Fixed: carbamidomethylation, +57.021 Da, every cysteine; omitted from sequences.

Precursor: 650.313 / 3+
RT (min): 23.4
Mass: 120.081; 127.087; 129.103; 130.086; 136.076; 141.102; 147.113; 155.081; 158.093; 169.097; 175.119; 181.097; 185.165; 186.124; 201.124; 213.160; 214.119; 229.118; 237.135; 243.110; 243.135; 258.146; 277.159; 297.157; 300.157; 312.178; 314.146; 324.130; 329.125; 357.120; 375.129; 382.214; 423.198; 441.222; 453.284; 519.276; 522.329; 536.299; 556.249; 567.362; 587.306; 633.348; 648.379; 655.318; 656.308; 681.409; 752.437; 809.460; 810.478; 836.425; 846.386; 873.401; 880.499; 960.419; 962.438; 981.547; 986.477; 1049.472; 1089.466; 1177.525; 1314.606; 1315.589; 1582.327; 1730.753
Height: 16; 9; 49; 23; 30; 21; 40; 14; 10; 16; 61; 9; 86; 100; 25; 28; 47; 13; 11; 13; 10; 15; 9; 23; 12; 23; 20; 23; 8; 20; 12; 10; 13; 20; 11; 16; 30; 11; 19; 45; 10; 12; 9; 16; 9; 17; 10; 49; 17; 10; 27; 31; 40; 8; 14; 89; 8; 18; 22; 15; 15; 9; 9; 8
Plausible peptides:
1) VLGEHVHQSGSYVDEHR, probability 99%
Calculated monoisotopic mass: 1947.9187 Da
Bond coverage: 9 of 16
Observed mass: 1947.917 Da
Ion assignments: 136.08 (immonium Y) | 158.09 (y1-NH3) | 175.12 (y1) | 185.17 (a2) | 213.16 (b2) | 300.16 (LGE internal) | 312.18 (y2) | 324.13 (GEH internal) | 423.20 (GEHV internal) | 441.22 (y3) | 556.25 (y4) | 655.32 (y5) | 962.44 (y8) | 1049.47 (y9) | 1177.53 (y10)

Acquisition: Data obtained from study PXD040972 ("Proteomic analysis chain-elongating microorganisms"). Peptides were generated by digestion with trypsin. Instrument: Q Exactive, HCD.